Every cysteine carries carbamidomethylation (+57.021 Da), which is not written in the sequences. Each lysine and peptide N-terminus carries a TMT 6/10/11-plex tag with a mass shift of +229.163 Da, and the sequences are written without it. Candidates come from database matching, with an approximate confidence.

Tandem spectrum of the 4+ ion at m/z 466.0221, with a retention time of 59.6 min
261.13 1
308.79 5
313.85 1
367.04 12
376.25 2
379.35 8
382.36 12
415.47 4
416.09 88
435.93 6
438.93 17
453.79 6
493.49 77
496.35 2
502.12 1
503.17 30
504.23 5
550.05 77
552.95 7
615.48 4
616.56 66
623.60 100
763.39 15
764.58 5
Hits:
- DTGIFLDLMHLK - confident, 99%
Mods: only the fixed ones; Calculated monoisotopic mass: 1860.0585 Da; Explained intensity: 97%; Taxon: Homo sapiens
Peak assignments: {"376.25": "y1 +K", "379.35": "y4^2+ +MHL", "435.93": "y5^2+ +L", "493.49": "y6^2+ +D", "550.05": "y7^2+ +L", "367.04": "y7^3+", "623.60": "y8^2+ +F", "416.09": "y8^3+", "453.79": "y9^3+ +I", "503.17": "b3 +DTG", "616.56": "b4 +I", "763.39": "b5 +F", "382.36": "b5^2+", "438.93": "b6^2+ +L", "496.35": "b7^2+ +D", "552.95": "b8^2+ +L", "504.23": "b3 M+1", "764.58": "b5 M+1"}

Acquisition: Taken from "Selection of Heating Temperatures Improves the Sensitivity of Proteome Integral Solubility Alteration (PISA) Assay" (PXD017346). The sample analysed here came from Homo sapiens. Sample conditions: material: cell line lysate. The proteins underwent trypsin digestion. The mass spectrometer used was Orbitrap Fusion, with CID as the fragmentation method. MS2 resolution: low (0.5 m/z tolerance).